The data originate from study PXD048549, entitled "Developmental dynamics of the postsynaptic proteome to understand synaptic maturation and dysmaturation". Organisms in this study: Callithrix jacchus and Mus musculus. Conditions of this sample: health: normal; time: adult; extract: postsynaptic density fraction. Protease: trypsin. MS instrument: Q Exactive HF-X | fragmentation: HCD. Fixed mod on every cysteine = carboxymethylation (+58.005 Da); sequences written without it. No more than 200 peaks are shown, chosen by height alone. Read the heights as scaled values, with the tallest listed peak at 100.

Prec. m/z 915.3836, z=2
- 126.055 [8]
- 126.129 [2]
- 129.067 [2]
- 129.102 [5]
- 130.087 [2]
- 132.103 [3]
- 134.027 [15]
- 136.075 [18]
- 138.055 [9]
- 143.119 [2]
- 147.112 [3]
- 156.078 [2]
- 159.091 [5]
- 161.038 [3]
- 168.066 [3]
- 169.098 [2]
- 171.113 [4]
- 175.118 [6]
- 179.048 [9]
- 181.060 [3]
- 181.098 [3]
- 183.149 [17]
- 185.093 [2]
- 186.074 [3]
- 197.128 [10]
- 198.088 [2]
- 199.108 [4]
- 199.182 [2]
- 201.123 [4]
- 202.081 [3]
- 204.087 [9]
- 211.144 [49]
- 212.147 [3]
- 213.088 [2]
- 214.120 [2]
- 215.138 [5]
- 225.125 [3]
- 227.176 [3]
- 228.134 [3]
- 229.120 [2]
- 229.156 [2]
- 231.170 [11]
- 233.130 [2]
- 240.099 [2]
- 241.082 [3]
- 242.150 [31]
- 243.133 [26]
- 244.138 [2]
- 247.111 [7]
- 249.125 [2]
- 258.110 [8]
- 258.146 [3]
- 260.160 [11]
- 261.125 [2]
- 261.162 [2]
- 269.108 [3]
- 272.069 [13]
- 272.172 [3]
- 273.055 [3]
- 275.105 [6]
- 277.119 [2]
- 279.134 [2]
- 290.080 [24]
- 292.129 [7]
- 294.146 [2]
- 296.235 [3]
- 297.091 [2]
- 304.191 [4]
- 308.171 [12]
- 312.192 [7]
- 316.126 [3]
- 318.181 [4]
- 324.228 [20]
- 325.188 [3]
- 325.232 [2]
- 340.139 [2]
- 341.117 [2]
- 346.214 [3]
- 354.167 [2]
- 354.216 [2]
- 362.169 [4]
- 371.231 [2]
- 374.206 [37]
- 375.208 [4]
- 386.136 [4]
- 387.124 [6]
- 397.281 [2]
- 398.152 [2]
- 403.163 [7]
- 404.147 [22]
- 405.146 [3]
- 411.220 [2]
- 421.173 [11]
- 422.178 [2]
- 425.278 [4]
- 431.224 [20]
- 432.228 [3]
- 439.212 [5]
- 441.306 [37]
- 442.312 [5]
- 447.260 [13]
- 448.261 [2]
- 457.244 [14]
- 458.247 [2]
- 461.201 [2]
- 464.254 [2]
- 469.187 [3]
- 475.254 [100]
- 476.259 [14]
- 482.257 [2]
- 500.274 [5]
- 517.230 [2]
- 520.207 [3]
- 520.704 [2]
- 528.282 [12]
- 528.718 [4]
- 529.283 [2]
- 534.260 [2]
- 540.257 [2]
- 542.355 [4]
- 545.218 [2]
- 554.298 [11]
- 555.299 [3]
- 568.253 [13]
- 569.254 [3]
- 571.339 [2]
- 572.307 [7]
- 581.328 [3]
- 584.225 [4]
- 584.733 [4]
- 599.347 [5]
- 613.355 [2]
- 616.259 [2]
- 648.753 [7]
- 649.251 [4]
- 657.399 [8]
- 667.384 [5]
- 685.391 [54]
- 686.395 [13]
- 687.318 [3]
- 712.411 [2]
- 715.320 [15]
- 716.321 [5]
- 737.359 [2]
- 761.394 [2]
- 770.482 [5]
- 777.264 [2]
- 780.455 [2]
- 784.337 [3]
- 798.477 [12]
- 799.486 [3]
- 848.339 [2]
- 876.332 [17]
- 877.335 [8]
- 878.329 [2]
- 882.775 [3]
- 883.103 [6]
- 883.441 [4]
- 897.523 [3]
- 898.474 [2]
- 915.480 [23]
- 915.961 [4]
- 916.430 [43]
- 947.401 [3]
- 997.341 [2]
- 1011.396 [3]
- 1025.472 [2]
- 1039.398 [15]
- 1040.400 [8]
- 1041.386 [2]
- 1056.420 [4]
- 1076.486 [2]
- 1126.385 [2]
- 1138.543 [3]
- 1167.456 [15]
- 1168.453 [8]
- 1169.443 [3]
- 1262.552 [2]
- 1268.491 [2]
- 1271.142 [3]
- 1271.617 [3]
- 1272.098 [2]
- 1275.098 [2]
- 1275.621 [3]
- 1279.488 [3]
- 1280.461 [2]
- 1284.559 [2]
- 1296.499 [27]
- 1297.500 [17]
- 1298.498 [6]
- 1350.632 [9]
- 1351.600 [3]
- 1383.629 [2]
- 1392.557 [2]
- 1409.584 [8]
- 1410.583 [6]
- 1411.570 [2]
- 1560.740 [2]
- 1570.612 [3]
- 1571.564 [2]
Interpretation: VAHMEFCYQELCQL (very strong, 99%)
Chemical formula: C79H116N18O26S3 | Termini: one end was not made by the enzyme | Order taken from the database: V1-A2
Assignments:
y2-H2O 242.150
b10 1296.499
y2-NH3 243.133
y3-NH3 404.147
imm. Y 136.075
b10 13C 1297.500
b7 876.332
b6 715.320
b8 1039.398
b9 1167.456
b5 568.253
b3 308.171
y2 260.160
y3 421.173
b11 1409.584
b9 13C 1168.453
b7 13C 877.335
b8 13C 1040.400
b10++ 648.753
y3-H2O 403.163
b11 13C 1410.583
b10 13C2 1298.498
b4 439.212
b6 13C 716.321
b2 171.113
b10++ 13C 649.251
b5 13C 569.254
b8++ 520.207
int AHME 469.187
y1 132.103
y2 13C 261.162
a7 848.339
a5 540.257
a2 143.119
y2-NH3 13C 244.138
b8++ 13C 520.704
y4 534.260
b11-NH3 1392.557
y3 13C 422.178
int HMEF 545.218
a4 411.220
y4-NH3 517.230